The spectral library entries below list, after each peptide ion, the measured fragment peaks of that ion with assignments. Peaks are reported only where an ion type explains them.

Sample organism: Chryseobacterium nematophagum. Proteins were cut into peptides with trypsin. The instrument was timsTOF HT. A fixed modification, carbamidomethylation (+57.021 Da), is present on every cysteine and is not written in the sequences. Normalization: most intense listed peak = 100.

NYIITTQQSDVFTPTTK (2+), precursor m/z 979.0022
m_z:278.112 abundance:11 ann:b2;
m_z:391.198 abundance:73 ann:b3;
m_z:446.262 abundance:60 ann:y4;
m_z:504.283 abundance:38 ann:b4;
m_z:547.311 abundance:30 ann:y5;
m_z:587.317 abundance:9 ann:b5-H2O;
m_z:605.331 abundance:29 ann:b5;
m_z:688.369 abundance:17 ann:b6-H2O;
m_z:694.378 abundance:24 ann:y6;
m_z:793.446 abundance:12 ann:y7;
m_z:834.430 abundance:12 ann:b7;
m_z:840.451 abundance:11 ann:y15^2;
m_z:908.474 abundance:8 ann:y8;
m_z:995.508 abundance:33 ann:y9;
m_z:1123.565 abundance:40 ann:y10;
m_z:1164.555 abundance:6 ann:b10;
m_z:1234.606 abundance:7 ann:y11-NH3;
m_z:1251.627 abundance:30 ann:y11;
m_z:1263.619 abundance:6 ann:b11;
m_z:1352.668 abundance:9 ann:y12;
m_z:1410.686 abundance:10 ann:b12;
m_z:1435.704 abundance:6 ann:y13-H2O;
m_z:1453.720 abundance:57 ann:y13;
m_z:1511.743 abundance:10 ann:b13;
m_z:1566.802 abundance:39 ann:y14;
m_z:1956.989 abundance:100 ann:precursor
Posterior probability: 99%